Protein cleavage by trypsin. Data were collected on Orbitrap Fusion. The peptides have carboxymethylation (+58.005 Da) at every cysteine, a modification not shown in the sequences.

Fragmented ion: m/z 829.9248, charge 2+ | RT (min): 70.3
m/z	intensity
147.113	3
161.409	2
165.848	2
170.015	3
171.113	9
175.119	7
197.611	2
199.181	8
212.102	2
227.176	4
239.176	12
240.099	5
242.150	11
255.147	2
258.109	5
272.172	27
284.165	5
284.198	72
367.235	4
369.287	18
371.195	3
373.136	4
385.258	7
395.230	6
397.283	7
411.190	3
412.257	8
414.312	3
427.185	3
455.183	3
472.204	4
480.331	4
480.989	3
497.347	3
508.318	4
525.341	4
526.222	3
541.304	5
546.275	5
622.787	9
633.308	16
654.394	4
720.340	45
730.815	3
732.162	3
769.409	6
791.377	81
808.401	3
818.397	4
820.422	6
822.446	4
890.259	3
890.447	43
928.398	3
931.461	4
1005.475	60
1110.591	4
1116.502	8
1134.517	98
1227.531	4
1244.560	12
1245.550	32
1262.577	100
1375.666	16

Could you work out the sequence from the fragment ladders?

The precursor appears at m/z 829.9248 with charge 2+; its neutral mass is 1657.835 Da.

Here is the y series, read from the C-terminus and starting from water plus a proton (19.018):
y1 175.119: +156.101 = R
y2 272.172: +97.053 = P
y3 385.258: +113.086 = L/I
y4 546.275: +161.017 = C(+58.01)
y5 633.308: +87.033 = S
y6 720.340: +87.032 = S
y7 791.377: +71.037 = A
y8 890.447: +99.070 = V
y9 1005.475: +115.028 = D
y10 1134.517: +129.042 = E
y11 1262.577: +128.060 = Q
y12 1375.666: +113.089 = L/I
MH+ - last y ion: 283.18 = residues not identified by this step

b ions: N-terminus first, starting mass one proton (1.007):
b2 171.113: +170.106 = a gap (could be A + V, or G + L/I, in either order)
b3 284.198: +113.085 = L/I
b4 397.283: +113.085 = L/I
b5 525.341: +128.058 = Q
b6 654.394: +129.053 = E
b7 769.409: +115.015 = D

Combined: [gap 170.106]LLQEDVASSCLPR. These steps give only the mass of each gap. Each L may be isoleucine.

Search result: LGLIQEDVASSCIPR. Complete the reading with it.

170.106 Da is LG, whose residues add up to 170.106.
Peptide mass: 1657.835 Da (calculated).

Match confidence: near certain
Labelled peaks: y1 +R at 175.119, y2 +P at 272.172, y3 +I at 385.258, y4 +C at 546.275, y5 +S at 633.308, y6 +S at 720.340, y7 +A at 791.377, y8 +V at 890.447, y9 +D at 1005.475, y10 +E at 1134.517, y11 +Q at 1262.577, y12 +I at 1375.666, b2 +LG at 171.113, b3 +L at 284.198, b4 +I at 397.283, b5 +Q at 525.341, b6 +E at 654.394, b7 +D at 769.409, y2-NH3 at 255.147, y10-H2O at 1116.502, y11-H2O at 1244.560, y11-NH3 at 1245.550, y11-H2O^2 at 622.787, b5-NH3 at 508.318, a4 at 369.287, a5 at 497.347, LI-CO internal at 199.181, LI internal at 227.176, QE-H2O internal at 240.099, IQ internal at 242.150, QE internal at 258.109, IQE internal at 371.195, QED internal at 373.136, GLIQ internal at 412.257, QEDV internal at 472.204